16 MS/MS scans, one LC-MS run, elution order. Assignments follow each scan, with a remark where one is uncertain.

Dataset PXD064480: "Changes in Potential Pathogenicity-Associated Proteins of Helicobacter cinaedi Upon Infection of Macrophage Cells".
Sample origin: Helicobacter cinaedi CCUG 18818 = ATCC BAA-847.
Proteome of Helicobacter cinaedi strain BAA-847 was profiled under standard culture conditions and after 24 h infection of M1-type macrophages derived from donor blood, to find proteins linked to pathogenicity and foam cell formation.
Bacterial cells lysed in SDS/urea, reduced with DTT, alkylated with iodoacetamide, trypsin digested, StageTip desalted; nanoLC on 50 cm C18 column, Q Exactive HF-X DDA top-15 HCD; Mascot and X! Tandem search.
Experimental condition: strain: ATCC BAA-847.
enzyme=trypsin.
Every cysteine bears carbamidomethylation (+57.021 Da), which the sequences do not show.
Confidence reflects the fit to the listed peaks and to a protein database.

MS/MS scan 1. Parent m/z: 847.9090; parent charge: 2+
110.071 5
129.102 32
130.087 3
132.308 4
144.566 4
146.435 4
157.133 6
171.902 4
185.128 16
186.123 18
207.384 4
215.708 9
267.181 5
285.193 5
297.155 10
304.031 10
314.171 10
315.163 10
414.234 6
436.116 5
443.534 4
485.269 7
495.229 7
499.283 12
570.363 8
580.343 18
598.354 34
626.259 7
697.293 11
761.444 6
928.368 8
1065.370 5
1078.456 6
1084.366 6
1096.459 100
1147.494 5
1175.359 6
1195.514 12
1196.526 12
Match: IAEGKVPACAAMCSTK with an M+1 precursor
Confidence: very strong
Elemental formula: C69H120N20O23S3
Intensity explained: 79%
Backbone bonds with an ion: 8 of 15
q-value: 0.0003
Protein match: Formate dehydrogenase beta subunit (fdhB, A0AAI8MMX7)
Position in protein: 158-173
Assigned peaks: 129.102 = y1-H2O, 130.087 = y1-NH3, 157.133 = a2, 185.128 = b2, 186.123 = int(GK), 285.193 = int(GKV), 297.155 = int(EGK-H2O), 314.171 = b3, 315.163 = int(EGK), 414.234 = int(EGKV), 495.229 = y4, 499.283 = b5, 570.363 = a6, 580.343 = b6-H2O, 598.354 = b6, 626.259 = y5, 697.293 = y6, 928.368 = y8, 1078.456 = y10-H2O, 1096.459 = y10, 1195.514 = y11, 1196.526 = y11 isotope

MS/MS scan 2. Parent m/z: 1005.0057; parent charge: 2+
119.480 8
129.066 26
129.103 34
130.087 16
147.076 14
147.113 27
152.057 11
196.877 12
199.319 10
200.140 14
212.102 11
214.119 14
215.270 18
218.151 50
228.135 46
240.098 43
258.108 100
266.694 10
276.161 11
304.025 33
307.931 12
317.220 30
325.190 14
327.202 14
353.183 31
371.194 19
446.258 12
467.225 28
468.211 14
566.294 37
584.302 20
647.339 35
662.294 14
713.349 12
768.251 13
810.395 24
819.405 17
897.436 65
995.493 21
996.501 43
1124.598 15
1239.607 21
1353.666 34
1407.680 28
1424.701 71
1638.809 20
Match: EQINVANDKVSYSNEVAK with an M+1 precursor
Confidence: very strong
Elemental formula: C85H138N24O32
Intensity explained: 79%
Backbone bonds with an ion: 14 of 17
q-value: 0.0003
Assigned peaks: 129.103 = y1-H2O, 130.087 = y1-NH3, 147.113 = y1, 200.140 = y2-H2O, 214.119 = int(NV), 218.151 = y2, 228.135 = int(IN), 240.098 = b2-H2O, 258.108 = b2, 317.220 = y3, 327.202 = int(INV), 353.183 = b3-H2O, 371.194 = b3, 446.258 = y4, 467.225 = b4-H2O, 468.211 = b4-NH3, 566.294 = b5-H2O, 584.302 = b5, 647.339 = y6, 810.395 = y7, 819.405 = y15^2, 897.436 = y8, 995.493 = precursor-H2O^2, 996.501 = y9, 1124.598 = y10, 1239.607 = y11, 1353.666 = y12, 1407.680 = y13-NH3, 1424.701 = y13

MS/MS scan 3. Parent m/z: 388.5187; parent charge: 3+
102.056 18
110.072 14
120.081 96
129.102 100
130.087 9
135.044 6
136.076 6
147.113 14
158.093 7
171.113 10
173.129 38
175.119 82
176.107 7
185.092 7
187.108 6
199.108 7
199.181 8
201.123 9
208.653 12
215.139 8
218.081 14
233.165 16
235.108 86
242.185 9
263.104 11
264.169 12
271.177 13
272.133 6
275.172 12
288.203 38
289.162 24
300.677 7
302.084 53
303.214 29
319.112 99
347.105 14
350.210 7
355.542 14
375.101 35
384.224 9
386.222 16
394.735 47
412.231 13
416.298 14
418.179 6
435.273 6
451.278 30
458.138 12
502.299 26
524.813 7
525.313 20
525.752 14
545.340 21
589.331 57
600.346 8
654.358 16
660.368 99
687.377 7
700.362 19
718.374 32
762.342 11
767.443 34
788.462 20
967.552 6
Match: not identified

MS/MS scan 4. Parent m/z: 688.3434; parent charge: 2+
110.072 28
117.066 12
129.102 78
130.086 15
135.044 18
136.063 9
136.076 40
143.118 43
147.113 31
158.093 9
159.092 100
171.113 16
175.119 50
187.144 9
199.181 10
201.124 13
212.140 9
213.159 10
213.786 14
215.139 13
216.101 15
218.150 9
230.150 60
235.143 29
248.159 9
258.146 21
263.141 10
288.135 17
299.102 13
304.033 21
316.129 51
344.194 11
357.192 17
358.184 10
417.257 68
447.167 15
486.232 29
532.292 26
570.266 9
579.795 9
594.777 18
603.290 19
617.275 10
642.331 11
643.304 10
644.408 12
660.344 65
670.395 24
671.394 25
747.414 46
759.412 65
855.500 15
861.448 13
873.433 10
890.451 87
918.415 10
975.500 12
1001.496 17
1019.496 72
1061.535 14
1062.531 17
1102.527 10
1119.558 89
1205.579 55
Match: AVWEMVQN[Deamidated]GGKR
Confidence: very strong
Elemental formula: C59H94N18O18S
Intensity explained: 48%
Backbone bonds with an ion: 7 of 11
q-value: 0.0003
Protein match: Geranyltranstransferase (ispA, A0AAI8QFN9)
Position in protein: 32-43
Assigned peaks: 143.118 = a2, 158.093 = y1-NH3, 159.092 = imm(W), 171.113 = b2, 175.119 = y1, 288.135 = int(WE-CO), 316.129 = int(WE), 357.192 = b3, 417.257 = y4, 447.167 = int(WEM), 486.232 = b4, 594.777 = y10-NH3^2, 603.290 = y10^2, 617.275 = b5, 660.344 = y6, 759.412 = y7, 873.433 = y8-NH3, 890.451 = y8, 1019.496 = y9, 1205.579 = y10

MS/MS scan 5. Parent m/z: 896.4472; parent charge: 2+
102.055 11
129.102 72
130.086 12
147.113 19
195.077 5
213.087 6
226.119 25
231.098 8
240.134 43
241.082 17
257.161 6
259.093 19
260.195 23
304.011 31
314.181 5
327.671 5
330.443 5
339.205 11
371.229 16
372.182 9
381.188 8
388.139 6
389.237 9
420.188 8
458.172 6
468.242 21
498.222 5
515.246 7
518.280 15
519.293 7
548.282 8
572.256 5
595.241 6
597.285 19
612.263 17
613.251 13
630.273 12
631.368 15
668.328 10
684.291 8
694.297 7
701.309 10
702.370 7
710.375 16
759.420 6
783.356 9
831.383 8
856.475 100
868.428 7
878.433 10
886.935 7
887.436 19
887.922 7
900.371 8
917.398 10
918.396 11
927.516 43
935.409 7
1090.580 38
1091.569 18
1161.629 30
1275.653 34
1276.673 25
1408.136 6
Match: EEEKNAYAPQLEELK with an M+1 precursor
Confidence: very strong
Elemental formula: C78H123N19O29
Intensity explained: 73%
Backbone bonds with an ion: 13 of 14
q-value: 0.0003
Protein match: Zinc ribbon domain protein (HCBAA847_0271, A0AAI8ML17)
Position in protein: 122-136
Assigned peaks: 102.055 = a1, 129.102 = y1-H2O, 130.086 = y1-NH3, 147.113 = y1, 226.119 = int(PQ), 231.098 = a2, 241.082 = b2-H2O, 259.093 = b2, 260.195 = y2, 314.181 = int(KNA), 339.205 = int(PQL), 371.229 = y3-H2O, 388.139 = b3, 389.237 = y3, 420.188 = int(NAYA), 468.242 = int(PQLE), 498.222 = b4-H2O, 518.280 = y4, 572.256 = b10-NH3^2, 597.285 = int(PQLEE), 612.263 = b5-H2O, 613.251 = b5-NH3, 630.273 = b5, 631.368 = y5, 684.291 = b6-NH3, 701.309 = b6, 702.370 = y12^2, 710.375 = int(PQLEEL), 759.420 = y6, 856.475 = y7, 886.935 = precursor-H2O^2, 887.436 = precursor-NH3^2, 917.398 = b8-H2O, 918.396 = b8-NH3, 927.516 = y8, 935.409 = b8, 1090.580 = y9, 1161.629 = y10, 1275.653 = y11

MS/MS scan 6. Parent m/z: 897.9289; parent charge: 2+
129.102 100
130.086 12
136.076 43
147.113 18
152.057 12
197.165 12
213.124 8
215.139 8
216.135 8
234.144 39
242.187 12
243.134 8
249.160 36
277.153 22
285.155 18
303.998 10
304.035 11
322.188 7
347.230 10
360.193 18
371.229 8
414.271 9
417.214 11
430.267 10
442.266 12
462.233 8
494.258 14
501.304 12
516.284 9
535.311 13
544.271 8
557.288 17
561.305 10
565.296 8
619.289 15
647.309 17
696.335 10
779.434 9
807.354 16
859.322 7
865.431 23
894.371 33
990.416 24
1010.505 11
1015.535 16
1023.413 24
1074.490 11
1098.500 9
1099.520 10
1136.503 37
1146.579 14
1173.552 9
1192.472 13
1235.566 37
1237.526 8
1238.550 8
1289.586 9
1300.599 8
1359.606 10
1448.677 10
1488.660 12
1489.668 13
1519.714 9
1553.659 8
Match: KLEADYSYQMAM[Oxidation]LSK with an M+1 precursor
Confidence: very strong
Elemental formula: C78H124N18O26S2
Intensity explained: 44%
Backbone bonds with an ion: 11 of 14
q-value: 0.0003
Protein match: CzcB-like barrel-sandwich hybrid domain-containing protein (HCBAA847_0629, A0AAI8QFR2)
Position in protein: 110-124
Assigned peaks: 129.102 = y1-H2O, 130.086 = y1-NH3, 136.076 = imm(Y), 147.113 = y1, 216.135 = y2-H2O, 234.144 = y2, 242.187 = b2, 347.230 = y3, 371.229 = b3, 414.271 = a4, 430.267 = y4-CH4SO, 442.266 = b4, 494.258 = y4, 501.304 = y5-CH4SO, 557.288 = b5, 565.296 = y5, 619.289 = y10^2, 696.335 = y6, 865.431 = precursor-CH4SO^2, 1074.490 = y9, 1098.500 = b9, 1173.552 = y10-CH4SO, 1300.599 = b11, 1488.660 = y13-CH4SO, 1489.668 = y13-CH4SO isotope

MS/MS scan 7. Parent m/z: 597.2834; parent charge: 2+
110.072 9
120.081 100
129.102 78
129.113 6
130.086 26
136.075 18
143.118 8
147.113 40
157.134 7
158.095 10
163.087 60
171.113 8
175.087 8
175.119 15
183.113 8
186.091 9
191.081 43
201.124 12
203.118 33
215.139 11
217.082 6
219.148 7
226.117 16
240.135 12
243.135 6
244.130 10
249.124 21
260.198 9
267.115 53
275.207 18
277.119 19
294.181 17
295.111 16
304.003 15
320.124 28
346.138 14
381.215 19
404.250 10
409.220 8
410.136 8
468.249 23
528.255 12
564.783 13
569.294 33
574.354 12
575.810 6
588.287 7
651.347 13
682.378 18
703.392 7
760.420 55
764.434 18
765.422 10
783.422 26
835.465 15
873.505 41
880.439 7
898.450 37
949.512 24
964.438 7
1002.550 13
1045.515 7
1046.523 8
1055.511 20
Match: M[Oxidation]FDTLTSSFK with an M+1 precursor
Confidence: very strong
Elemental formula: C53H81N11O18S
Intensity explained: 44%
Backbone bonds with an ion: 9 of 9
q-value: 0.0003
Protein match: signal-recognition-particle GTPase (ffh, A0AAI8QFB6)
Position in protein: 1-10
Assigned peaks: 120.081 = imm(F), 129.102 = y1-H2O, 130.086 = y1-NH3, 147.113 = y1, 267.115 = a2, 294.181 = y2, 295.111 = b2, 346.138 = b3-CH4SO, 381.215 = y3, 410.136 = b3, 468.249 = y4, 564.783 = precursor-CH4SO^2, 569.294 = y5, 682.378 = y6, 765.422 = y7-H2O, 783.422 = y7, 880.439 = y8-H2O, 898.450 = y8, 1045.515 = y9, 1046.523 = y9 isotope

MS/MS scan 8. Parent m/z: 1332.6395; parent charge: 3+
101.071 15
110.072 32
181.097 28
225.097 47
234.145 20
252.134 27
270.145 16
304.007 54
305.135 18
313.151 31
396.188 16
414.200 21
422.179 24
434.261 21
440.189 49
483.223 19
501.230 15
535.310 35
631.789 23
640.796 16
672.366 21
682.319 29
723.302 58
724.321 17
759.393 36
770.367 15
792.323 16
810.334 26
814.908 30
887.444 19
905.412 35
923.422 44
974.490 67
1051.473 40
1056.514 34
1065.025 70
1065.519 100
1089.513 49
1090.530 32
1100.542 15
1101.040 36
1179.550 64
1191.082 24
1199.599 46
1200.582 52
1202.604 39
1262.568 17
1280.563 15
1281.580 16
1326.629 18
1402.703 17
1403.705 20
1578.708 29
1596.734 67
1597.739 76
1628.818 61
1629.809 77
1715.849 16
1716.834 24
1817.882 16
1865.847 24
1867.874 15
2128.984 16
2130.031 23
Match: HSQSPADSIQQTTSQPTAPSQTSPESLLDSQSHTSLSK with an M+2 precursor
Confidence: very strong
Elemental formula: C164H265N49O67
Intensity explained: 82%
Backbone bonds with an ion: 23 of 37
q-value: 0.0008
Assigned peaks: 101.071 = imm(Q), 110.072 = imm(H), 225.097 = b2, 234.145 = y2, 252.134 = int(PTA-H2O), 270.145 = int(PTA), 313.151 = int(QSP), 414.200 = int(TSQP), 422.179 = b4-H2O, 434.261 = y4, 440.189 = b4, 501.230 = int(PSQTS), 535.310 = y5, 631.789 = b12-H2O^2, 640.796 = b12^2, 672.366 = y6, 682.319 = b13-H2O^2, 723.302 = b7, 759.393 = y7, 792.323 = b8-H2O, 810.334 = b8, 814.908 = y15^2, 887.444 = y8, 905.412 = b9-H2O, 923.422 = b9, 974.490 = y9, 1051.473 = b10, 1056.514 = y20-NH3^2, 1065.025 = y20^2, 1065.519 = y20^2 isotope, 1089.513 = y10, 1100.542 = y21^2, 1101.040 = y21^2 isotope, 1179.550 = b11, 1191.082 = y23-NH3^2, 1199.599 = y23^2, 1202.604 = y11, 1262.568 = b12-H2O, 1280.563 = b12, 1402.703 = y13, 1403.705 = y13 isotope, 1578.708 = b15-H2O, 1596.734 = b15, 1597.739 = b15 isotope, 1628.818 = y15, 1629.809 = y15 isotope, 1715.849 = y16, 1865.847 = b18

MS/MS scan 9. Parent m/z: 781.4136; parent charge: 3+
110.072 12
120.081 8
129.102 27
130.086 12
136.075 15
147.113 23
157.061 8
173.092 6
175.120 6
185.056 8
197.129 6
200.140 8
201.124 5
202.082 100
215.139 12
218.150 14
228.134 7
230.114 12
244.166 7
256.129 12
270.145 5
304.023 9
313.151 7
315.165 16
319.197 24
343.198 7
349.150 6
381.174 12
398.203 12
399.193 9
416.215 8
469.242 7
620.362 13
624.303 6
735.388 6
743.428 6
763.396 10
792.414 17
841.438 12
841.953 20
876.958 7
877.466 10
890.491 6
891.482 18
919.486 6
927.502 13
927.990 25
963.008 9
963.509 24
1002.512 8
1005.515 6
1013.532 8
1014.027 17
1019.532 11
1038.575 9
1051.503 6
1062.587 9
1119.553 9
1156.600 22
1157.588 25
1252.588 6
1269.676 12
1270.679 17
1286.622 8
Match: SNLTATAGNQILHQVGDTSITAK with an M+2 precursor
Confidence: very strong
Elemental formula: C98H166N30O36
Intensity explained: 68%
Backbone bonds with an ion: 16 of 22
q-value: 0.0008
Assigned peaks: 110.072 = imm(H), 129.102 = y1-H2O, 130.086 = y1-NH3, 147.113 = y1, 173.092 = int(TA), 185.056 = b2-NH3, 197.129 = int(LT-H2O), 200.140 = y2-H2O, 201.124 = y2-NH3, 202.082 = b2, 215.139 = int(LT), 218.150 = y2, 228.134 = int(NL), 230.114 = int(TAG), 315.165 = b3, 319.197 = y3, 398.203 = b4-H2O, 399.193 = b4-NH3, 416.215 = b4, 469.242 = b5-H2O, 620.362 = y6, 735.388 = y7, 792.414 = y8, 841.438 = y16^2, 876.958 = y17^2, 877.466 = y17^2 isotope, 891.482 = y9, 927.502 = y18^2, 963.008 = y19^2, 963.509 = y19^2 isotope, 1002.512 = y10-NH3, 1013.532 = y20^2, 1014.027 = y20^2 isotope, 1019.532 = y10, 1156.600 = y11, 1269.676 = y12, 1270.679 = y12 isotope

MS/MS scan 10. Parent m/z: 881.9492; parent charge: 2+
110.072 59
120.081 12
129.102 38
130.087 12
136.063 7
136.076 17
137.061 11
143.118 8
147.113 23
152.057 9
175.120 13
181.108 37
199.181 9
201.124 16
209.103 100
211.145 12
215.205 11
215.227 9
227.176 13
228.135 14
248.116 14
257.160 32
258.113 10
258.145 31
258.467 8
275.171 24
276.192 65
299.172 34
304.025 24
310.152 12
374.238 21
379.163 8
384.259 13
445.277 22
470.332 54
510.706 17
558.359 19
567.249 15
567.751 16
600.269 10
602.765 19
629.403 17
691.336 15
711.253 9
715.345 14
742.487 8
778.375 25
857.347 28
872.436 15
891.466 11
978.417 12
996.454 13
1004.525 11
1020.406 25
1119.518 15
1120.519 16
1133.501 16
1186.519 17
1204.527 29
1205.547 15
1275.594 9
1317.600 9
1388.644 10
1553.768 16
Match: HATGTMEEYIALAVQK with an M+1 precursor
Confidence: very strong
Elemental formula: C77H124N20O25S
Intensity explained: 60%
Backbone bonds with an ion: 10 of 15
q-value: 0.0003
Assigned peaks: 110.072 = imm(H), 129.102 = y1-H2O, 130.087 = y1-NH3, 136.076 = imm(Y), 147.113 = y1, 181.108 = a2, 209.103 = b2, 228.135 = int(VQ), 257.160 = y2-H2O, 258.145 = y2-NH3, 275.171 = y2, 299.172 = int(AVQ), 310.152 = b3, 374.238 = y3, 445.277 = y4, 510.706 = b9^2, 558.359 = y5, 567.249 = b10^2, 567.751 = b10^2 isotope, 602.765 = b11^2, 629.403 = y6, 742.487 = y7, 857.347 = b8, 872.436 = precursor-H2O^2, 1020.406 = b9, 1133.501 = b10, 1186.519 = b11-H2O, 1204.527 = b11, 1317.600 = b12, 1388.644 = b13, 1553.768 = y14

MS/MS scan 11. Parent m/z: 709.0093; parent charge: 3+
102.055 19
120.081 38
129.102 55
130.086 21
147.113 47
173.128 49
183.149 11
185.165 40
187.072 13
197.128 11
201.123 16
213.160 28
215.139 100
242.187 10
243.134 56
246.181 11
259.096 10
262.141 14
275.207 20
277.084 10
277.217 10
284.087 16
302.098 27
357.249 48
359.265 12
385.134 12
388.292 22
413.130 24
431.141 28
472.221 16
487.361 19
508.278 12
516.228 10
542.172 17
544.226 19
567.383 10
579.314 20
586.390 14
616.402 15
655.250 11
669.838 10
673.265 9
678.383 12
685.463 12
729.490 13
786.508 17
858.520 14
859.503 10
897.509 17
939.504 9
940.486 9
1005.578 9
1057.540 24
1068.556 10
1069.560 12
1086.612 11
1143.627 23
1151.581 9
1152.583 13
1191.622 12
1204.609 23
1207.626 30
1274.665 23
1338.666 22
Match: IEN[Deamidated]GEELMSDM[Oxidation]ELEVLKK with an M+1 precursor
Confidence: strong
Elemental formula: C89H150N20O35S2
Intensity explained: 49%
Backbone bonds with an ion: 13 of 17
Protein match: DUF465 domain-containing protein (HCBAA847_2110, A0AAI8QHS5)
Position in protein: 36-53
Assigned peaks: 102.055 = imm(E), 129.102 = y1-H2O, 130.086 = y1-NH3, 147.113 = y1, 215.139 = a2, 243.134 = b2, 275.207 = y2, 284.087 = int(EN[Deamidated]G-H2O), 302.098 = int(EN[Deamidated]G), 388.292 = y3, 431.141 = int(EN[Deamidated]GE), 487.361 = y4, 516.228 = a5, 544.226 = b5, 616.402 = y5, 655.250 = b6-H2O, 669.838 = y11^2, 673.265 = b6, 729.490 = y6, 858.520 = y7, 1005.578 = y8, 1143.627 = y10-CH4SO, 1207.626 = y10, 1274.665 = y11-CH4SO, 1338.666 = y11

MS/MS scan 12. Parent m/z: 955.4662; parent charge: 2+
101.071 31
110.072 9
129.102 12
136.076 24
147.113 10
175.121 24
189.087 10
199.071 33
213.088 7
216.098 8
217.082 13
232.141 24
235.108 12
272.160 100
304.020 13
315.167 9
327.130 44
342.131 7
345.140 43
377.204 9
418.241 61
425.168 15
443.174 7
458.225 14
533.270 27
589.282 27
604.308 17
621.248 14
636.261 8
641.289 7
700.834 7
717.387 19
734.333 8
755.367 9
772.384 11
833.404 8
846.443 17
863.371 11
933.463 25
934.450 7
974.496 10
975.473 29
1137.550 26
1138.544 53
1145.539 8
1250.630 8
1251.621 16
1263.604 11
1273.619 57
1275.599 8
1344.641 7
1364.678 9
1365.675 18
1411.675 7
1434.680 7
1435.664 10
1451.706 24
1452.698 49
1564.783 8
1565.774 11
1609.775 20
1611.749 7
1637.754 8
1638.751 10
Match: DTQISNLYEEIAN[Deamidated]KDR
Confidence: strong
Elemental formula: C80H128N22O32
Intensity explained: 51%
Backbone bonds with an ion: 13 of 15
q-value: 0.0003
Protein match: DUF904 domain-containing protein (HCBAA847_0526, A0AAI8MLH7)
Position in protein: 44-59
Assigned peaks: 101.071 = imm(Q), 136.076 = imm(Y), 175.121 = y1, 189.087 = a2, 199.071 = b2-H2O, 217.082 = b2, 315.167 = int(ISN), 327.130 = b3-H2O, 345.140 = b3, 418.241 = y3, 458.225 = b4, 533.270 = y4, 604.308 = y5, 641.289 = b6-H2O, 717.387 = y6, 755.367 = b7-NH3, 772.384 = b7, 846.443 = y7, 975.473 = y8, 1138.544 = y9, 1251.621 = y10, 1365.675 = y11, 1434.680 = y12-H2O, 1435.664 = y12-NH3, 1452.698 = y12, 1565.774 = y13

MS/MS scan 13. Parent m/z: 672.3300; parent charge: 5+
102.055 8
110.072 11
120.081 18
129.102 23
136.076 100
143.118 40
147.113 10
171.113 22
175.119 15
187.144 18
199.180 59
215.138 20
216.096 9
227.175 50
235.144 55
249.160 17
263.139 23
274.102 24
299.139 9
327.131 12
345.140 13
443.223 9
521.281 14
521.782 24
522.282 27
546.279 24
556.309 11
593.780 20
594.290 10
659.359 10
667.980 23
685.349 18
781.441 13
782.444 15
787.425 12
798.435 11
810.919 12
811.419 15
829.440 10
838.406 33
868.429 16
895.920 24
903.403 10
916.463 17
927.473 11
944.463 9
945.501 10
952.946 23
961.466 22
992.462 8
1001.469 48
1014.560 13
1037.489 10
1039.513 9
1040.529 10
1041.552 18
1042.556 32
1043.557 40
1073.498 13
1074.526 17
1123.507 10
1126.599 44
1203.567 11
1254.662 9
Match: VYYIWTHDSIGVGEDGATHQPIEQLSHFR with an M+2 precursor
Confidence: strong
Elemental formula: C152H219N41O46
Intensity explained: 38%
Backbone bonds with an ion: 12 of 28
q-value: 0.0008
Protein match: Transketolase (tktA, A0AAI8MN88)
Position in protein: 447-475
Assigned peaks: 102.055 = imm(E), 110.072 = imm(H), 120.081 = imm(F), 136.076 = imm(Y), 175.119 = y1, 235.144 = a2, 263.139 = b2, 345.140 = int(DGAT), 521.281 = b4-H2O, 522.282 = b4-H2O isotope, 546.279 = y4, 659.359 = y5, 787.425 = y6, 810.919 = y14^2, 811.419 = y14^2 isotope, 868.429 = y15^2, 916.463 = y7, 952.946 = y17-NH3^2, 961.466 = y17^2, 1039.513 = y19^2, 1126.599 = y9, 1254.662 = y10

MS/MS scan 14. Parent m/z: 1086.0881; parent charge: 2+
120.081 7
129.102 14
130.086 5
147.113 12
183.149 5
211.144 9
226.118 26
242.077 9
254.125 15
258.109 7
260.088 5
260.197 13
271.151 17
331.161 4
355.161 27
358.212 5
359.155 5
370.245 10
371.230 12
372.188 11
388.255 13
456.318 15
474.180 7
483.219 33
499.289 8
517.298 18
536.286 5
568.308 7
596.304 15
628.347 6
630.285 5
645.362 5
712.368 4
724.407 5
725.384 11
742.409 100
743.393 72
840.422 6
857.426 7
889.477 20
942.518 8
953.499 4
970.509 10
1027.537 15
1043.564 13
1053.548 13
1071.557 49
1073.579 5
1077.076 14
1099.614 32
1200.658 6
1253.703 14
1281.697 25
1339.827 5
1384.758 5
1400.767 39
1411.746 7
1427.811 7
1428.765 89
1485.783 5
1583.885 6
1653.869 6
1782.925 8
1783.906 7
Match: NRPLFDNLTPLFPQEQLK with an M+1 precursor
Confidence: very strong
Elemental formula: C100H156N26O28
Intensity explained: 77%
Backbone bonds with an ion: 11 of 17
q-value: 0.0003
Protein match: Transcription termination factor Rho (rho, A0AAI8QH47)
Position in protein: 142-159
Assigned peaks: 120.081 = imm(F), 129.102 = y1-H2O, 130.086 = y1-NH3, 147.113 = y1, 183.149 = int(PL-CO), 211.144 = int(PL), 226.118 = int(PQ), 254.125 = b2-NH3, 258.109 = int(QE), 260.197 = y2, 271.151 = b2, 355.161 = int(PQE), 358.212 = int(PLF), 370.245 = y3-H2O, 371.230 = y3-NH3, 388.255 = y3, 483.219 = int(PQEQ), 499.289 = y4-H2O, 517.298 = y4, 536.286 = b9^2, 596.304 = int(PQEQL), 645.362 = y5, 712.368 = int(PLFPQE), 742.409 = y6, 857.426 = b7, 889.477 = y7, 942.518 = a8, 970.509 = b8, 1043.564 = a9, 1053.548 = b9-H2O, 1071.557 = b9, 1077.076 = precursor-NH3^2, 1099.614 = y9, 1200.658 = y10, 1253.703 = a11, 1281.697 = b11, 1400.767 = a12, 1411.746 = b12-NH3, 1428.765 = b12, 1653.869 = b14, 1782.925 = b15

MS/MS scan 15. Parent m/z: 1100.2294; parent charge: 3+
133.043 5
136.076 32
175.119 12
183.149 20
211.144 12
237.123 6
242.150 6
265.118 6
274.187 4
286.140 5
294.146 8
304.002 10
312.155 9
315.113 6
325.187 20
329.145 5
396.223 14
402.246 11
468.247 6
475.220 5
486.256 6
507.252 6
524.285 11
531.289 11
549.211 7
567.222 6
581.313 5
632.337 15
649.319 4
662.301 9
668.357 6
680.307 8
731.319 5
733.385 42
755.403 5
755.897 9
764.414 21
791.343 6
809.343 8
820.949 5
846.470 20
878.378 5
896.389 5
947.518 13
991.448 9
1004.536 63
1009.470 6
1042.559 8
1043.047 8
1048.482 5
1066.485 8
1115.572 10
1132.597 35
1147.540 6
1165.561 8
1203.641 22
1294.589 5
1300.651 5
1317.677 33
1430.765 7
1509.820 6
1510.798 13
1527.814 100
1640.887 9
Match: ATCSFLESLGVEVTYLPINAQGTITTEQVR with an M+1 precursor
Confidence: very strong
Elemental formula: C144H233N37O49S
Intensity explained: 88%
Backbone bonds with an ion: 23 of 29
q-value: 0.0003
Protein match: cysteine desulfurase (nifS, A0AAI8QG93)
Position in protein: 108-137
Assigned peaks: 133.043 = imm(C(cam)), 136.076 = imm(Y), 175.119 = y1, 183.149 = int(LP-CO), 211.144 = int(LP), 237.123 = int(TY-CO), 265.118 = int(TY), 274.187 = y2, 286.140 = int(GVE), 315.113 = b3-H2O, 325.187 = int(PIN), 396.223 = int(PINA), 402.246 = y3, 524.285 = int(PINAQ), 531.289 = y4, 549.211 = b5-H2O, 567.222 = b5, 632.337 = y5, 662.301 = b6-H2O, 680.307 = b6, 733.385 = y6, 755.403 = y14-H2O^2, 755.897 = y14-NH3^2, 764.414 = y14^2, 791.343 = b7-H2O, 809.343 = b7, 820.949 = y15^2, 846.470 = y7, 878.378 = b8-H2O, 896.389 = b8, 947.518 = y8, 991.448 = b9-H2O, 1004.536 = y9, 1009.470 = b9, 1048.482 = b10-H2O, 1066.485 = b10, 1115.572 = y10-NH3, 1132.597 = y10, 1147.540 = b11-H2O, 1165.561 = b11, 1203.641 = y11, 1294.589 = b12, 1300.651 = y12-NH3, 1317.677 = y12, 1430.765 = y13, 1509.820 = y14-H2O, 1510.798 = y14-NH3, 1527.814 = y14, 1640.887 = y15

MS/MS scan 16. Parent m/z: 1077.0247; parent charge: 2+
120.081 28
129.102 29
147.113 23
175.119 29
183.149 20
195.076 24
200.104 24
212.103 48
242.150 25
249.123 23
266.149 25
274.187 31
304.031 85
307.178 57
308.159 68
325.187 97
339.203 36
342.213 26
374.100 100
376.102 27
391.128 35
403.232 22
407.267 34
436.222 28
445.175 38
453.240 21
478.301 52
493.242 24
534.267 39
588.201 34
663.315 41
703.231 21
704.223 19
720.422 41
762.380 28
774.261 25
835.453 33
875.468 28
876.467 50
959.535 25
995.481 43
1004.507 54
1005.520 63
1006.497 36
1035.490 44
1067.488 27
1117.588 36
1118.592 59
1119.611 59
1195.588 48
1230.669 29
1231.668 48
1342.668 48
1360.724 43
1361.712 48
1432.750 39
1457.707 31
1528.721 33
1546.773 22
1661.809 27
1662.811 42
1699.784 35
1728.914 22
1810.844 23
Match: NPLQGNADFSLCDLEAFLK with an M+1 precursor
Confidence: very strong
Elemental formula: C95H146N24O31S
Intensity explained: 39%
Backbone bonds with an ion: 13 of 18
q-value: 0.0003
Protein match: Ribosomal RNA small subunit methyltransferase A (ksgA, A0AAI8MPT7)
Position in protein: 193-211
Assigned peaks: 120.081 = imm(F), 129.102 = y1-H2O, 147.113 = y1, 195.076 = b2-NH3, 212.103 = b2, 307.178 = b3-H2O, 308.159 = b3-NH3, 325.187 = b3, 339.203 = int(PLQ), 407.267 = y3, 436.222 = b4-NH3, 453.240 = b4, 478.301 = y4, 493.242 = b5-NH3, 663.315 = y11-NH3^2, 720.422 = y6, 835.453 = y7, 995.481 = y8, 1195.588 = y10, 1342.668 = y11, 1457.707 = y12, 1528.721 = y13, 1699.784 = y15, 1810.844 = y16-NH3